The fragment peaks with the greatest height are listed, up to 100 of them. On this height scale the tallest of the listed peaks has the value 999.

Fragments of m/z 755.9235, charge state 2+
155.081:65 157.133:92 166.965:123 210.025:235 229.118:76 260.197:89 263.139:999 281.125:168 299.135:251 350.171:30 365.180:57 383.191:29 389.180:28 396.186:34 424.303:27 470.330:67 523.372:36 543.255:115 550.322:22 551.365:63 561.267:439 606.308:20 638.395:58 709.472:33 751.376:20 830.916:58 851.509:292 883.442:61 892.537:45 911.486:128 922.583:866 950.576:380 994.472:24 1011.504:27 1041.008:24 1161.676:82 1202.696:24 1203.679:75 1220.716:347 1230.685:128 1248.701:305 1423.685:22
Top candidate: RVPVVSVNVPGGSPF
Assignment confidence: 0.90
Monoisotopic mass: 1509.8304 Da
Mass error: +1.4 ppm
Explained intensity: 74%
Cleavage: one end was not made by the enzyme
Order not fixed by the main ion series: R1-V5, V7-N8, P10-G12, P14-F15
Peak annotations:
- y2, 263.139
- y3, 350.171
- y6, 561.267
- b5, 551.365
- b6, 638.395
- b8, 851.509
- b9, 950.576
- b12, 1161.676
- b13, 1248.701
- y4-H2O, 389.180
- y6-H2O, 543.255
- b13-H2O, 1230.685
- a5, 523.372
- a9, 922.583
- a13, 1220.716
- internal PG, 155.081
- internal PGGS, 299.135
- internal PGGSP, 396.186

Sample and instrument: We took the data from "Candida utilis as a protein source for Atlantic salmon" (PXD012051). Sample source (organism): Salmo salar. Sample conditions: material: blood plasma. The peptides come from proteins digested with trypsin. Run on Q Exactive.